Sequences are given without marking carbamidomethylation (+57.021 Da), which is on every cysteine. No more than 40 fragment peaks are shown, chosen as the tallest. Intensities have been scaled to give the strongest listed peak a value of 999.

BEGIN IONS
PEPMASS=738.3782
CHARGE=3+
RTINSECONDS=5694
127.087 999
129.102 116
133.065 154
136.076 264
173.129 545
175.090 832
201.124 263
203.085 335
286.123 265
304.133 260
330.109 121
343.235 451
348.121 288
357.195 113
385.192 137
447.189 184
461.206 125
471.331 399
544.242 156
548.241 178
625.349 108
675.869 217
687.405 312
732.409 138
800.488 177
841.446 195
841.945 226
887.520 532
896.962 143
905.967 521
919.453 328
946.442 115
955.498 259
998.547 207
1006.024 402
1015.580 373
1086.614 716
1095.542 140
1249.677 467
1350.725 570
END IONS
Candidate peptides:
- AMTVEW[Dioxidation]ITYAQSLTDKPVK - fairly high, 90%
Modified residues: dioxidation on W6
Elemental formula: C99H157N23O32S
Error: +1.9 ppm
Cleavages seen: 14 of 18
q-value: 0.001
From protein: 5-methyltetrahydropteroyltriglutamate--homocysteine methyltransferase (metE, P9WK07)
Taxon: Mycobacterium tuberculosis
Measured neutral mass: 2212.113 Da
Fragment matches: y1-18 129.102; Y immonium 136.076; internal-TV-28 173.129; a2 175.090; internal-TV 201.124; b2 203.085; b3-18 286.123; b3 304.133; internal-EW[Dioxidation]-18 330.109; y3 343.235; internal-EW[Dioxidation] 348.121; b4-18 385.192; internal-VEW[Dioxidation] 447.189; internal-EW[Dioxidation]I 461.206; y4 471.331; y11^2 625.349; y12^2 675.869; y6 687.405; y13^2 732.409; y7 800.488; y14^2 841.446; y14^2+i 841.945; y8 887.520; y15-18^2 896.962; y15^2 905.967; b8-18 946.442; y16^2 955.498; y9-17 998.547; y17^2 1006.024; y9 1015.580; y10 1086.614; y11 1249.677; y12 1350.725

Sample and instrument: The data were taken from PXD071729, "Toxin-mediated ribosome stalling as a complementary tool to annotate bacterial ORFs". Sample: Mycobacterium tuberculosis H37Rv. Protease used: trypsin. Measurements were performed with Orbitrap Eclipse as the instrument.